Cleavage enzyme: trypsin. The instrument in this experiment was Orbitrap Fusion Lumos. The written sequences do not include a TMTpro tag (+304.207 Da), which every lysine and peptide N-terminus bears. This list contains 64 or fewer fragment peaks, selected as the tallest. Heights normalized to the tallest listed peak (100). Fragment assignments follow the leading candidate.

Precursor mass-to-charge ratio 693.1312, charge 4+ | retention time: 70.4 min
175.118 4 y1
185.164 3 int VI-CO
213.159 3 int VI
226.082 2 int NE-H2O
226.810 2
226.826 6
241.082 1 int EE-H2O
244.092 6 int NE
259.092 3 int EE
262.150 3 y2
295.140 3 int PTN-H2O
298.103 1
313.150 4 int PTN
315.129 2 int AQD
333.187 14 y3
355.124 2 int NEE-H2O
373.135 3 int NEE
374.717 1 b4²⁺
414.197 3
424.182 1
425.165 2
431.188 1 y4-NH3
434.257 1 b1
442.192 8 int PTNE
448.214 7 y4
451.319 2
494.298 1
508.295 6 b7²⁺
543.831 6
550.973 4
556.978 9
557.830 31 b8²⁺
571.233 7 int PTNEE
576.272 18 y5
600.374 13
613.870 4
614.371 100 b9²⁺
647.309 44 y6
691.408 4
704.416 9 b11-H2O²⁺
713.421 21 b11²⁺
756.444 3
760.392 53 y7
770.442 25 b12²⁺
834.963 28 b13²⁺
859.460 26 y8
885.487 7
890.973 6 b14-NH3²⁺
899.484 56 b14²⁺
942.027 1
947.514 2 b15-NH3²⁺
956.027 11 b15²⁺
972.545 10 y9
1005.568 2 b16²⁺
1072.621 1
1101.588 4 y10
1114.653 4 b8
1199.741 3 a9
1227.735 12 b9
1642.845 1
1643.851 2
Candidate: EGTRPAVVIPTNEELVIAQDASR - almost certain, 99%
PTMs: only the fixed ones; Formula: C113[13C]7H202N32[15N]2O40; Theoretical neutral mass: 2768.4993 Da; Error: -1.3 ppm; Intensity explained: 88%; Precursor neutral mass: 2768.496 Da